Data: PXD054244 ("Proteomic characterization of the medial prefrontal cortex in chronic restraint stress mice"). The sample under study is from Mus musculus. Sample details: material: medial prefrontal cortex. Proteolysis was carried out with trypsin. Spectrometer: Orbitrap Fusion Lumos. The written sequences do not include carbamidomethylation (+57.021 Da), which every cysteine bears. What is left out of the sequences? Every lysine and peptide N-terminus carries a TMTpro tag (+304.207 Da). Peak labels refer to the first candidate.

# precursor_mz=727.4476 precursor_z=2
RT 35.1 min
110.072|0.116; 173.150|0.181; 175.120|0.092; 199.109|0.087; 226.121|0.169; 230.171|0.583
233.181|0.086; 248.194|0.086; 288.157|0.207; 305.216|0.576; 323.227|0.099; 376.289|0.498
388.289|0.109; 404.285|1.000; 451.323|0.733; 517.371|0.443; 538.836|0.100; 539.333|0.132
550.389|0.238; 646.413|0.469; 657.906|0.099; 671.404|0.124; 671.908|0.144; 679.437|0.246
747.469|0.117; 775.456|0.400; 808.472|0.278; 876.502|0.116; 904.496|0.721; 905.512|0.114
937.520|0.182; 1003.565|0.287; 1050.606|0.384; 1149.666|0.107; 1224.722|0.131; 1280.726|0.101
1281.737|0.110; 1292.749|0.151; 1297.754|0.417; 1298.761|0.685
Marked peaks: 451.323 (y(1) +K); 550.389 (y(2) +V); 679.437 (y(3) +E); 808.472 (y(4) +E); 937.520 (y(5) +E); 1050.606 (y(6) +L); 404.285 (b(1) +V); 517.371 (b(2) +L); 646.413 (b(3) +E); 775.456 (b(4) +E); 904.496 (b(5) +E); 1003.565 (b(6) +V); 376.289 (a(1)); 876.502 (a(5)); 305.216 (whole tag)
Best match: VLEEEVK [99%]
Modified residues: only the fixed ones; Formula: C53[13C]14H114N10[15N]4O20; Matched intensity: 60%; Backbone bonds with an ion: 6 of 6; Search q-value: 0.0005; Organism: Mus musculus; Measured neutral mass: 1452.881 Da; Residues the ladder does not order: none